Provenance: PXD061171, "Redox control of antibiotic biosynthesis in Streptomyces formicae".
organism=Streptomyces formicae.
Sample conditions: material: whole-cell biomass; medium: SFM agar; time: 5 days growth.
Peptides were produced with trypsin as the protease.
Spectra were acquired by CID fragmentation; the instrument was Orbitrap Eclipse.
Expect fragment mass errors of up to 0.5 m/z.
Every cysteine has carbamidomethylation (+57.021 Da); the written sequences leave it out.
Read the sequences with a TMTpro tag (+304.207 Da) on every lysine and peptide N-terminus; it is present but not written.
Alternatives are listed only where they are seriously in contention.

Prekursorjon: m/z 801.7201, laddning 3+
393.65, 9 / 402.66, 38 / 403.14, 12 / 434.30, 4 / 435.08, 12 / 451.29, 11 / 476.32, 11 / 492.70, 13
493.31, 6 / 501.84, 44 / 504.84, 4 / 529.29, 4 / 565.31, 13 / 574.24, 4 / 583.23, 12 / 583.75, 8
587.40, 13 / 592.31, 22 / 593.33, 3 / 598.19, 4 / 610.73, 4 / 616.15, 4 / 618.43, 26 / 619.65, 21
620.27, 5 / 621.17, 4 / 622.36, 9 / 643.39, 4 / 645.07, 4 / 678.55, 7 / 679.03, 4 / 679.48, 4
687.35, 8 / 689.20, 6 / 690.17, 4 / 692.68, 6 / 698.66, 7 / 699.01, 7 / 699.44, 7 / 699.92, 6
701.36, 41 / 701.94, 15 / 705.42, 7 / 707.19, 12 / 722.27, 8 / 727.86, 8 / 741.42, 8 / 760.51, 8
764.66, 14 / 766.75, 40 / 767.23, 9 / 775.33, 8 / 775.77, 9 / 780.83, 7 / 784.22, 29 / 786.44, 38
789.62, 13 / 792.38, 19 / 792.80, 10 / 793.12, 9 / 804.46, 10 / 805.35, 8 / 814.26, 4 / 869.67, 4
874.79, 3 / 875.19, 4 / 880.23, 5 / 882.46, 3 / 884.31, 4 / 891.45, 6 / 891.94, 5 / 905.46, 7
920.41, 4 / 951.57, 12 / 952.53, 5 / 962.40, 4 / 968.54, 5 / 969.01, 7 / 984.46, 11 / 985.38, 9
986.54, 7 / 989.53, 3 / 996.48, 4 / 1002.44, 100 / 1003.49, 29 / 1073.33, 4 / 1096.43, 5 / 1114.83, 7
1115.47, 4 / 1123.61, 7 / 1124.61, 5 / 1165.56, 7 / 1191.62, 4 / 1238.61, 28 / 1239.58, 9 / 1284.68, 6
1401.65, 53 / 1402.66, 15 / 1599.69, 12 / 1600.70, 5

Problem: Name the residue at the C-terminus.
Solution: Arginine, symbol R.

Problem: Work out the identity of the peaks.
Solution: y(5) at 592.31, y(6) +D at 707.19, y(8) +TP at 905.46, y(9) +P at 1002.44, y(9)^2 at 501.84, y(10) +Y at 1165.56, y(10)^2 at 583.23, y(14) at 1599.69, b(3) +EAI at 618.43, b(4) +S at 705.42, b(6) +VF at 951.57, b(6)^2 at 476.32, b(8) +GD at 1123.61, b(9) +D at 1238.61, b(10) +Y at 1401.65, b(10)^2 at 701.36, y(9)-18 at 984.46, y(9)-18^2 at 492.70, b(5)-18 at 786.44, y(7)^2 or b(5)^2 at 402.66, b(5) or y(7) at 804.46, y(5) isotope at 593.33, b(6) isotope at 952.53, y(9)-18 isotope at 985.38, y(9) isotope at 1003.49, b(8) isotope at 1124.61, b(9) isotope at 1239.58, b(10) isotope at 1402.66, y(14) isotope at 1600.70

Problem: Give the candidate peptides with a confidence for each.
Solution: EAISVFGDDYPTPDGTCVR [firm, 99%]